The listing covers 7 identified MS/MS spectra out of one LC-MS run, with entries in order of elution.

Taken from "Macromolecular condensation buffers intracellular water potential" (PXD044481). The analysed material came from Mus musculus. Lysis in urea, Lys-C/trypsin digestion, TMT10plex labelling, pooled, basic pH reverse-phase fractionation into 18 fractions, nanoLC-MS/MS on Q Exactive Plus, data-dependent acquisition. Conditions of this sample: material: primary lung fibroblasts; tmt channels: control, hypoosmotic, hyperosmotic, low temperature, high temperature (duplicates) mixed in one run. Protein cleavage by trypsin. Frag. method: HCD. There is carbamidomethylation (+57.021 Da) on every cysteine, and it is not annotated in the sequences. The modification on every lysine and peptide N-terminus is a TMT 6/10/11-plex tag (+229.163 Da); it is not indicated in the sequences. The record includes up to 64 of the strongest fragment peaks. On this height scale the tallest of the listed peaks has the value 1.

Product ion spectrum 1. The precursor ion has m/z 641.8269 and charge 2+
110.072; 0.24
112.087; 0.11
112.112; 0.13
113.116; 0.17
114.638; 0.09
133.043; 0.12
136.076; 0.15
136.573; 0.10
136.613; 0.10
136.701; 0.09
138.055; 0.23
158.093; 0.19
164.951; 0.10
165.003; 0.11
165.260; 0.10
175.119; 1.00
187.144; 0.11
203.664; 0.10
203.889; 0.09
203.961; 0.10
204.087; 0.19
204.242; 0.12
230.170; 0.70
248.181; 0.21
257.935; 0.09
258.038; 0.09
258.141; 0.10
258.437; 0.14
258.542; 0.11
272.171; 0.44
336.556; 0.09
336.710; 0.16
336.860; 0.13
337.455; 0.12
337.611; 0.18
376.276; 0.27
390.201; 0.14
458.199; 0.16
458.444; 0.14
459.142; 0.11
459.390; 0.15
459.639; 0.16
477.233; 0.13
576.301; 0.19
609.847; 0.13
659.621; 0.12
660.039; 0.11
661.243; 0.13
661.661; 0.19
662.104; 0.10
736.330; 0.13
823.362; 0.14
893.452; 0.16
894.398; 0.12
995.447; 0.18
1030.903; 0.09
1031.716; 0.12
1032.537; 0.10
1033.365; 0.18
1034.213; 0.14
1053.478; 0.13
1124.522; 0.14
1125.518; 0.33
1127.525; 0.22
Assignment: CSVCSATLR
Reliability: confident, 99%
Other possibilities: -
PTMs: only the fixed ones
Elemental formula: C48[13C]4H92N15[15N]O17S2
Calculated monoisotopic mass: 1281.6372 Da
Error: +1.6 ppm
Explained intensity: 31%
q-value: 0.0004
Neutral mass: 1281.639 Da
Order not shown by the fragments: none
Ion assignments:
112.087,immonium R-NH3
133.043,immonium C(cam)
158.093,y_1-NH3
175.119,y_1
230.170,whole tag
390.201,b_1
477.233,b_2
576.301,b_3
736.330,b_4
823.362,b_5
893.452,y_8
894.398,b_6
995.447,b_7

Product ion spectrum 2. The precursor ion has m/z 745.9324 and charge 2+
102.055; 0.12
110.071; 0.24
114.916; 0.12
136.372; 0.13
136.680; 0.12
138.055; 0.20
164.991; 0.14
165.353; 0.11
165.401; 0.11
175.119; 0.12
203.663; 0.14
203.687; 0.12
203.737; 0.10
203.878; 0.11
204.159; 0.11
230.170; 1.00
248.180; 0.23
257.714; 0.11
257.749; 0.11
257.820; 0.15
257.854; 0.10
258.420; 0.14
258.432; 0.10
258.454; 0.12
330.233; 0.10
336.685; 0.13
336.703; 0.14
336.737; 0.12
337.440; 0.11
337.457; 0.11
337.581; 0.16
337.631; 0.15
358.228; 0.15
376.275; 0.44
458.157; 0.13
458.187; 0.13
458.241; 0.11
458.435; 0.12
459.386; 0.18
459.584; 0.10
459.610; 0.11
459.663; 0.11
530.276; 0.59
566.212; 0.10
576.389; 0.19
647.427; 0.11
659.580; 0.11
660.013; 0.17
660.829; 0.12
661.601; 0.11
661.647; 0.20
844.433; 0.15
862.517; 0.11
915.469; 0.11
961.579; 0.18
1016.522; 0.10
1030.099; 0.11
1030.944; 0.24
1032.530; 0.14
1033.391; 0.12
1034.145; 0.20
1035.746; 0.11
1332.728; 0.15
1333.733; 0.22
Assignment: QGDVSQATVK
Reliability: confident, 99%
Other possibilities: -
PTMs: only the fixed ones
Elemental formula: C58[13C]8H113N15[15N]2O21
Calculated monoisotopic mass: 1489.8506 Da
Error: -0.2 ppm
Explained intensity: 31%
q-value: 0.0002
Neutral mass: 1489.850 Da
Order not shown by the fragments: G2-D3, S5-Q6
Ion assignments:
230.170,whole tag
330.233,a_1
358.228,b_1
376.275,y_1
530.276,b_3
576.389,y_3
647.427,y_4
844.433,b_6
862.517,y_6
915.469,b_7
961.579,y_7
1016.522,b_8

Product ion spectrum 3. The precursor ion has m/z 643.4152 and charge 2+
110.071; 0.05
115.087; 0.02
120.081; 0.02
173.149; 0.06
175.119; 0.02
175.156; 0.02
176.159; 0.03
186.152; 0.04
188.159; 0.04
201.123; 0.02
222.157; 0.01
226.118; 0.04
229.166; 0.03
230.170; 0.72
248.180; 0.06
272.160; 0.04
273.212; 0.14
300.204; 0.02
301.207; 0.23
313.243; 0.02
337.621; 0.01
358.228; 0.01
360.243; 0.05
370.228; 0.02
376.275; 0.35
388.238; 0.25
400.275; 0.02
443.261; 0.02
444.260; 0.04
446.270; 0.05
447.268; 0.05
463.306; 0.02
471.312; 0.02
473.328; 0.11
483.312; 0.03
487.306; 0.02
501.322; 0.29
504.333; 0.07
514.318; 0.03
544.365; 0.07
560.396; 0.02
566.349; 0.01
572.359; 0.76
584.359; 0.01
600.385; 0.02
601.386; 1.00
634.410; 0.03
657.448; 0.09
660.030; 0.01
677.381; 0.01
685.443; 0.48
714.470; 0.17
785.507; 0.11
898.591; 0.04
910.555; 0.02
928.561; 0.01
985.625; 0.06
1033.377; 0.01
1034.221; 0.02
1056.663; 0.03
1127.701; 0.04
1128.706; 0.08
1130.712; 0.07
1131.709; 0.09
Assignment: ASLALPQK
Reliability: confident, 99%
Other possibilities: -
PTMs: only the fixed ones
Elemental formula: C53[13C]8H106N12[15N]2O15
Calculated monoisotopic mass: 1284.8171 Da
Error: -1.0 ppm
Explained intensity: 82%
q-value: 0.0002
Neutral mass: 1284.816 Da
Order not shown by the fragments: none
Ion assignments:
201.123,int(SL)
226.118,int(PQ)
230.170,whole tag
272.160,int(SLA)
273.212,a_1
301.207,b_1
360.243,a_2
370.228,b_2-H2O
376.275,y_1
388.238,b_2
473.328,a_3
483.312,b_3-H2O
487.306,y_2-NH3
501.322,b_3
504.333,y_2
544.365,a_4
572.359,b_4
584.359,y_3-NH3
601.386,y_3
634.410,precursor-H2O 2+
657.448,a_5
685.443,b_5
714.470,y_4
785.507,y_5
898.591,y_6
910.555,b_7
985.625,y_7

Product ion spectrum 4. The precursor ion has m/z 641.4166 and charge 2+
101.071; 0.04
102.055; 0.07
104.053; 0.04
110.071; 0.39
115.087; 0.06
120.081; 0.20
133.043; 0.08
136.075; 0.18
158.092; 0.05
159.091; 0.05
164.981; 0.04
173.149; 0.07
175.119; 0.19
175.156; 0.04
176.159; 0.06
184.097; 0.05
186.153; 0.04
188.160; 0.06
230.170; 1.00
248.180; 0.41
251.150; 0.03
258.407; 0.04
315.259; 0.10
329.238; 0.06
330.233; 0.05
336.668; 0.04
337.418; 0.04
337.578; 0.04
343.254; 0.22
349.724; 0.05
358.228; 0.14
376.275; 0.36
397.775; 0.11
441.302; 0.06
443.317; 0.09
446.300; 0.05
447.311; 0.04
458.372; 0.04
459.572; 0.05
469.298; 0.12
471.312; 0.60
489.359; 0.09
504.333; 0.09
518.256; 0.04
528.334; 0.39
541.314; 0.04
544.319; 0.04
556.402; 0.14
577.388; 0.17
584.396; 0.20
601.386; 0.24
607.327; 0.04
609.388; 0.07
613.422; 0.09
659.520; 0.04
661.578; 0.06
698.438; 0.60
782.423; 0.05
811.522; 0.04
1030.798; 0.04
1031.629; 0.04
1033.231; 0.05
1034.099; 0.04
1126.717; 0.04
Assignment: LQLPPGAK
Reliability: confident, 99%
Other possibilities: -
PTMs: only the fixed ones
Elemental formula: C54[13C]8H106N12[15N]2O14
Calculated monoisotopic mass: 1280.8222 Da
Error: -2.8 ppm
Explained intensity: 47%
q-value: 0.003
Neutral mass: 1280.819 Da
Order not shown by the fragments: none
Ion assignments:
101.071,immonium Q
230.170,whole tag
315.259,a_1
343.254,b_1
349.724,y_5 2+
376.275,y_1
443.317,a_2
447.311,y_2
471.312,b_2
504.333,y_3
556.402,a_3
584.396,b_3
601.386,y_4
698.438,y_5
811.522,y_6

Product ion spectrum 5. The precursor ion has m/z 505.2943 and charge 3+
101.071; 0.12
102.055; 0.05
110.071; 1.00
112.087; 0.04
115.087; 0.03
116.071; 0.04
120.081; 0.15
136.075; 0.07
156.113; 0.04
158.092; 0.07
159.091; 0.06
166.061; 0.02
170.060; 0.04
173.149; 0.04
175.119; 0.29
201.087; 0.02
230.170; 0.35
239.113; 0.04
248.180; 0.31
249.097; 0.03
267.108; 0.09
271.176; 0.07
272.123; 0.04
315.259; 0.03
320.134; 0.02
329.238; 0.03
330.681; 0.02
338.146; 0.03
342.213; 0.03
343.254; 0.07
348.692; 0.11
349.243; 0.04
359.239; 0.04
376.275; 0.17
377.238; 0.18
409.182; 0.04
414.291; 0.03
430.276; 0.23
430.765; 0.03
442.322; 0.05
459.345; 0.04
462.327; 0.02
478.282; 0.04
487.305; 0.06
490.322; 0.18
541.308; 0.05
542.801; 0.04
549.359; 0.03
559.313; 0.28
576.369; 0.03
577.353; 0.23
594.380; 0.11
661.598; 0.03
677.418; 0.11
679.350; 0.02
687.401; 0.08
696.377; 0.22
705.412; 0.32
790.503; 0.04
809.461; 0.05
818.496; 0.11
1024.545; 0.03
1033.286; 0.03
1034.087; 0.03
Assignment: FLSQIHEAALR
Reliability: confident, 99%
Other possibilities: -
PTMs: only the fixed ones
Elemental formula: C66[13C]4H113N18[15N]O18
Calculated monoisotopic mass: 1512.8616 Da
Error: -0.3 ppm
Explained intensity: 78%
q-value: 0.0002
Neutral mass: 1512.861 Da
Order not shown by the fragments: A9-L10
Ion assignments:
101.071,immonium Q
102.055,immonium E
110.071,immonium H
112.087,immonium R-NH3
120.081,immonium F
158.092,y_1-NH3
175.119,y_1
201.087,int(EA)
230.170,whole tag
239.113,int(HE-CO)
249.097,int(HE-H2O)
267.108,int(HE)
271.176,y_2-NH3
272.123,int(EAA)
320.134,int(HEA-H2O)
338.146,int(HEA)
342.213,y_3-NH3
348.692,y_6 2+
349.243,a_1
359.239,y_3
377.238,b_1
409.182,int(HEAA)
430.276,y_4
462.327,a_2
478.282,b_6 2+
490.322,b_2
541.308,y_5-H2O
542.801,b_7 2+
549.359,a_3
559.313,y_5
577.353,b_3
677.418,a_4
679.350,y_6-NH3
687.401,b_4-H2O
696.377,y_6
705.412,b_4
790.503,a_5
809.461,y_7
818.496,b_5
1024.545,y_9

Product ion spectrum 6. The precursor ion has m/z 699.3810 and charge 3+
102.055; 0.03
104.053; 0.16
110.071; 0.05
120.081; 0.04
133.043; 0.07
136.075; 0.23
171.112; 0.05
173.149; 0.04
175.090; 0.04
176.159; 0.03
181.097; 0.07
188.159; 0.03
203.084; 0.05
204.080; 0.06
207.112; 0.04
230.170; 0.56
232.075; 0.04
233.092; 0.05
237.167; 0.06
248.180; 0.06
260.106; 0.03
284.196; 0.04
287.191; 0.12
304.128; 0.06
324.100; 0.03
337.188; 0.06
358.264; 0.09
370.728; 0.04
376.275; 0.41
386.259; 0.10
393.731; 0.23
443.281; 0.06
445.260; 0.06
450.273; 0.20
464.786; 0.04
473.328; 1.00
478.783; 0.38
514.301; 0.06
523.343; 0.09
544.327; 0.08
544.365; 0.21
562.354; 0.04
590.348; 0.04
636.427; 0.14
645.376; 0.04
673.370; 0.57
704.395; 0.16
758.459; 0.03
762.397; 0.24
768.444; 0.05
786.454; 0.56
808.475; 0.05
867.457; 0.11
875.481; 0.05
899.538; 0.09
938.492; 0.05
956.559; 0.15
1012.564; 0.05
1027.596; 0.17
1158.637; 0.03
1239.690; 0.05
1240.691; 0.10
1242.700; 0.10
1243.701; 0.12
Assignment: AGSVELLGAMAYCAPK
Reliability: confident, 99%
Other possibilities: -
PTMs: only the fixed ones
Elemental formula: C87[13C]8H156N20[15N]2O26S2
Calculated monoisotopic mass: 2095.1212 Da
Error: +0.0 ppm
Explained intensity: 65%
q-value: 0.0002
Neutral mass: 2095.121 Da
Order not shown by the fragments: A1-S3
Ion assignments:
102.055,immonium E
104.053,immonium M
133.043,immonium C(cam)
136.075,immonium Y
171.112,int(LG)
175.090,int(AM-CO)
203.084,int(AM)
204.080,int(CA-CO)
230.170,whole tag
232.075,int(CA)
237.167,y_2 2+
260.106,int(GAM)
284.196,int(LLG)
324.100,int(YC)
358.264,y_1-H2O
376.275,y_1
445.260,b_3
473.328,y_2
544.327,b_4
544.365,y_3
645.376,a_5
673.370,b_5
704.395,y_4
758.459,a_6
768.444,b_6-H2O
786.454,b_6
867.457,y_5
899.538,b_7
938.492,y_6
956.559,b_8
1027.596,b_9
1158.637,b_10

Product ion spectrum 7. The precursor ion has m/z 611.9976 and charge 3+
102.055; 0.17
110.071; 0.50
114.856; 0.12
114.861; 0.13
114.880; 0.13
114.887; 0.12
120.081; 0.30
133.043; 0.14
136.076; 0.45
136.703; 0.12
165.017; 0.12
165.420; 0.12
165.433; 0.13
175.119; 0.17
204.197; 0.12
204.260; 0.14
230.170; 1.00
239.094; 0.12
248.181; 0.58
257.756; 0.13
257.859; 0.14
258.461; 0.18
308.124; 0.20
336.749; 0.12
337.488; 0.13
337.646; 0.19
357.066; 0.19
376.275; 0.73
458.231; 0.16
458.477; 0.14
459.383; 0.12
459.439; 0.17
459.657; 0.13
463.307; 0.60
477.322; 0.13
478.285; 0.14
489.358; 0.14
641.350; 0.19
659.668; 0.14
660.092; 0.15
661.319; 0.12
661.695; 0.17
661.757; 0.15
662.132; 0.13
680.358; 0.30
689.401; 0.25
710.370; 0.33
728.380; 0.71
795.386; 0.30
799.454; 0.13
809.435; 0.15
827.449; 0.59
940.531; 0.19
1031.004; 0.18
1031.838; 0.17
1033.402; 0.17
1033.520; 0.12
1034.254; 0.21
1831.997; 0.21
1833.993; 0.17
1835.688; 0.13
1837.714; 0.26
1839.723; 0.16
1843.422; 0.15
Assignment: FTYSVLVDGCSK
Reliability: confident, 99%
Other possibilities: -
PTMs: only the fixed ones
Elemental formula: C77[13C]8H134N16[15N]2O24S
Calculated monoisotopic mass: 1832.9748 Da
Error: -2.1 ppm
Explained intensity: 44%
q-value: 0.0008
Neutral mass: 1832.971 Da
Order not shown by the fragments: F1-T2, G9-C10
Ion assignments:
120.081,immonium F
133.043,immonium C(cam)
136.076,immonium Y
230.170,whole tag
376.275,y_1
463.307,y_2
478.285,b_2
641.350,b_3
680.358,y_4
710.370,b_4-H2O
728.380,b_4
795.386,y_5
799.454,a_5
809.435,b_5-H2O
827.449,b_5
940.531,b_6